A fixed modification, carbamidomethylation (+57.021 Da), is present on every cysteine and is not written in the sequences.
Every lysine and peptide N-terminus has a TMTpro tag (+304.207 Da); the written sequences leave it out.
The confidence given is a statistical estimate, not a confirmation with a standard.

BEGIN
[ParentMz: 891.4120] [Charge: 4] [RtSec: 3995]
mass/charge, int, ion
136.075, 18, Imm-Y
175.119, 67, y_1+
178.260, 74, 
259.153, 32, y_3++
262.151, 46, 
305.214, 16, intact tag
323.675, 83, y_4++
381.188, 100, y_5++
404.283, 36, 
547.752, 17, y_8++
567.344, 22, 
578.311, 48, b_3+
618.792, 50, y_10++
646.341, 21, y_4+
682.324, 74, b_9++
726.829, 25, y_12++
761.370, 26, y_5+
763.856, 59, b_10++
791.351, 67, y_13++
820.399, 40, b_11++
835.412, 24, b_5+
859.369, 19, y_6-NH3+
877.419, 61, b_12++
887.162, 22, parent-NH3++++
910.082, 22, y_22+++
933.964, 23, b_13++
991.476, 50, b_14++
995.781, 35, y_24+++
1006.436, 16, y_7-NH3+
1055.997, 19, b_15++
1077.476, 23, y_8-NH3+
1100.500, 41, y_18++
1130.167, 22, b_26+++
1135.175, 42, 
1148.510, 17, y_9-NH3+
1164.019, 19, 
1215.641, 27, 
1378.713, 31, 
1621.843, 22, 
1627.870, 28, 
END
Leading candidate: TGDQEERQDYINLDESEAAAFDDEWRR [almost certain, 99%]
Mods: only the fixed ones
Molecular formula: C144[13C]7H225N41[15N]2O57
Monoisotopic mass: 3561.6205 Da
Precursor mass error: -0.5 ppm
Intensity explained: 77%
Cleavages seen: 15 of 26
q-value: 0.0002
Protein's organism: Mus musculus
Neutral mass: 3561.619 Da
Order taken from the database: T1-D3, Q4-E5, E6-D9, S16-E17, A20-D22, W25-R26

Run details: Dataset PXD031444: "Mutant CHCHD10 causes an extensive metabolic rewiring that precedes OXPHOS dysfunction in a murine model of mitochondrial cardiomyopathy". Material from Mus musculus was analysed. Sample details: material: heart. The peptides result from digestion with trypsin. Spectra were recorded on Orbitrap Fusion Lumos using HCD fragmentation.